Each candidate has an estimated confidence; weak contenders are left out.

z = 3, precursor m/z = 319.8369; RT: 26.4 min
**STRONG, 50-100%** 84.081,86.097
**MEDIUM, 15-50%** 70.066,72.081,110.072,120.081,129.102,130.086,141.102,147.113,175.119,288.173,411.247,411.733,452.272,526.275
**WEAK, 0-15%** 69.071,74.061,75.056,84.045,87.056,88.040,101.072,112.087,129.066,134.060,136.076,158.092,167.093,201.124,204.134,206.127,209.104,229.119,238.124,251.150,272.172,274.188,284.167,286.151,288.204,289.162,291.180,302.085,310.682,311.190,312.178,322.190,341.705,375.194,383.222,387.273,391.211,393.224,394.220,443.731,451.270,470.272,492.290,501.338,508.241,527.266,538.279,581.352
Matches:
1. AGM(ox)TH(cam)IVR 90%
Monoisotopic mass: 956.4862 Da
Mass error: +2.8 ppm
Cleavages seen: 7 of 7
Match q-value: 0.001
Taxon: Homo sapiens
Peak identities:
86.097 → immonium L/I
175.119 → y1
72.081 → immonium V
110.072 → immonium H
411.733 → y7-CH4SO++
443.731 → y7++
274.188 → y2
158.092 → y1-NH3
341.705 → y5++
74.061 → immonium T
387.273 → y3
291.180 → y4++
129.066 → b2
101.072 → a2
112.087 → immonium R-NH3
581.352 → y4

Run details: Taxonomy: Homo sapiens. Recorded for this sample: material: cells; extract: anti-Flag immunoprecipitation. Proteolysis: trypsin. Fragmentation was carried out by HCD, with Q Exactive HF as the instrument.